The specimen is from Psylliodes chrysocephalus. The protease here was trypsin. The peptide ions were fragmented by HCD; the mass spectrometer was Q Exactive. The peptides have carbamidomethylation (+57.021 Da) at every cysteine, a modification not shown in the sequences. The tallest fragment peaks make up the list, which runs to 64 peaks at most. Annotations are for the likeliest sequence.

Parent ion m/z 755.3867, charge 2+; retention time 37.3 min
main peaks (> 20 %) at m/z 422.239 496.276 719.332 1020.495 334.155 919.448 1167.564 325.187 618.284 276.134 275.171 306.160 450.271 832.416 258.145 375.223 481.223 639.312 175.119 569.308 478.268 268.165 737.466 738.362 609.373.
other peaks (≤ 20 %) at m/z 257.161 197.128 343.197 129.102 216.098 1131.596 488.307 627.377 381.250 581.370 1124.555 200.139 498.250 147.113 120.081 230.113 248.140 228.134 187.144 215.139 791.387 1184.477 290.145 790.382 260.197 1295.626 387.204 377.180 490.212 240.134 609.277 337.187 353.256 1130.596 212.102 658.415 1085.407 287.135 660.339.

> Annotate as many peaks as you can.
175.119 -> y1 +R, 290.145 -> y2 +D, 618.284 -> y6, 719.332 -> y7 +T, 832.416 -> y8 +I, 919.448 -> y9 +S, 1020.495 -> y10 +T, 1167.564 -> y11 +F, 1295.626 -> y12 +Q, 215.139 -> b2 +LT, 343.197 -> b3 +Q, 639.312 -> y12-H2O++, 197.128 -> b2-H2O, 325.187 -> b3-H2O, 660.339 -> b6-H2O, 187.144 -> a2, 212.102 -> internal TGA-H2O, 230.113 -> internal TGA, 377.180 -> internal TQF, 120.081 -> imm F

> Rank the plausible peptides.
LTQFTSITGAAEDR
Estimated probability: 90%

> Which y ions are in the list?
y1, y2, y6, y7, y8, y9, y10, y11 and y12.

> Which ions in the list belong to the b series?
b2 and b3.

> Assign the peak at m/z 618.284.
At m/z 618.284 the ion is y6, which denotes the last 6 residues (GAAEDR), charge 1+.

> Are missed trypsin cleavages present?
The peptide contains none.